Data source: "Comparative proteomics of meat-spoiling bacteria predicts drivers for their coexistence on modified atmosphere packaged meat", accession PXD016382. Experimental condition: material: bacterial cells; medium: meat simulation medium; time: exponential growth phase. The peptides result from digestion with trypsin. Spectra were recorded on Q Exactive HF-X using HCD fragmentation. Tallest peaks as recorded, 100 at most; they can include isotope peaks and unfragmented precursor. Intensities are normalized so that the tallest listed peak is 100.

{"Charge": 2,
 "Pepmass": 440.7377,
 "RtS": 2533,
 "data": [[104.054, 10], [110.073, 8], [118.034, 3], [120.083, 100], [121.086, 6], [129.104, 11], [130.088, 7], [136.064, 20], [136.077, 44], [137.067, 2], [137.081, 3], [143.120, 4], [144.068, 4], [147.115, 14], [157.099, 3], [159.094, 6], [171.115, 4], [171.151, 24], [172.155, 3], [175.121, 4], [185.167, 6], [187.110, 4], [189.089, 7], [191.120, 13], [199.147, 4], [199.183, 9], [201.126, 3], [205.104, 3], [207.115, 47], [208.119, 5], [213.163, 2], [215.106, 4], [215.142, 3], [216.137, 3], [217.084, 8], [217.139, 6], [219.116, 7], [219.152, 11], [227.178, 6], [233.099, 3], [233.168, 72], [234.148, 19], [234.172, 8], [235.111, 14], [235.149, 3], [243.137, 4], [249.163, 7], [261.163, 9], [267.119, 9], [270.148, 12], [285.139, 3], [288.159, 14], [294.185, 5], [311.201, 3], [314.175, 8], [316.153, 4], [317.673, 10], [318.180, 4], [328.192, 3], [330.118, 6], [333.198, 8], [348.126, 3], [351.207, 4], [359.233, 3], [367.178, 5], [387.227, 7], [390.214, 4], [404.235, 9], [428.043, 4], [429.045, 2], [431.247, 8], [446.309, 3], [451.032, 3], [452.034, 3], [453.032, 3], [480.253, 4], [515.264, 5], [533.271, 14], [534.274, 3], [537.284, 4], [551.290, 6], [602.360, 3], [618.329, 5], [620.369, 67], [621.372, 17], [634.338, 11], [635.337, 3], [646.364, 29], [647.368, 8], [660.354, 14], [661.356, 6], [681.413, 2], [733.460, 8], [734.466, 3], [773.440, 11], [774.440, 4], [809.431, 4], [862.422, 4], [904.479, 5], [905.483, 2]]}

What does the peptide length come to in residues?
Its length is 7 residues.

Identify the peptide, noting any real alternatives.
AYIEAWK (99%)

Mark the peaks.
129.104 y_1-H2O | 130.088 y_1-NH3 | 136.077 immonium Y | 137.081 immonium Y iso1 | 147.115 y_1 | 159.094 immonium W | 207.115 a_2 | 208.119 a_2 iso1 | 235.111 b_2 | 333.198 y_2 | 404.235 y_3 | 515.264 y_4-H2O | 646.364 y_5 | 647.368 y_5 iso1 | 809.431 y_6
Probably mixed in: VVDTMITQHFK/3 at m/z 440.24, with 199.147 b_2 | 294.185 y_2 | 314.175 b_3 | 431.247 y_3 | 660.354 y_5 | 773.440 y_6 | 904.479 y_7